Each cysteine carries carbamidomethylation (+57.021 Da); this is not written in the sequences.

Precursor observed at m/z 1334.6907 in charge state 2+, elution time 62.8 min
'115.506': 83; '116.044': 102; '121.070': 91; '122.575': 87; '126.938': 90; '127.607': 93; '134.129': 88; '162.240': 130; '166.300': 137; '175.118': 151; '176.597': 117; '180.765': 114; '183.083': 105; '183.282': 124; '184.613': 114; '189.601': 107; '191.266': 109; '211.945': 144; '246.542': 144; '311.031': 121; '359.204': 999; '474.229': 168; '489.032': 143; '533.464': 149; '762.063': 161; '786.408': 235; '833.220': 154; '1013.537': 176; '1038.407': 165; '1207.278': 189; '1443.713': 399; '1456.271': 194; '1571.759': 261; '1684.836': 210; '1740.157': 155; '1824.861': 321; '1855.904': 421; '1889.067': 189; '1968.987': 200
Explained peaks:
175.118,y1
359.204,y3
474.229,y4
786.408,y7
1013.537,y9
1443.713,y13
1571.759,y14
1684.836,y15
1855.904,y17
1968.987,y18
Candidates:
1) GSSILEILGNLQSDEVNIQLADPSR (prob. 90%)
Modified residues: none
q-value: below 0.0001
Observed mass: 2667.367 Da

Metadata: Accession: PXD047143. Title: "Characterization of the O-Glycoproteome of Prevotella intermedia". This sample is of Prevotella intermedia ATCC 25611 = DSM 20706 origin. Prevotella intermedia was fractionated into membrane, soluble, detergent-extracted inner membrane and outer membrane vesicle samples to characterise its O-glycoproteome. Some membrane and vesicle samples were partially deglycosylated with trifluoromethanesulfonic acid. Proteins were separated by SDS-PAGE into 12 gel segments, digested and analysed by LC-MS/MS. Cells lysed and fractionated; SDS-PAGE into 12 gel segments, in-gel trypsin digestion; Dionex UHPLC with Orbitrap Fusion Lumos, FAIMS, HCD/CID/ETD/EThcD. The sample: strain: ATCC 25611. The digesting enzyme was trypsin. The instrument in this experiment was Orbitrap Fusion Lumos.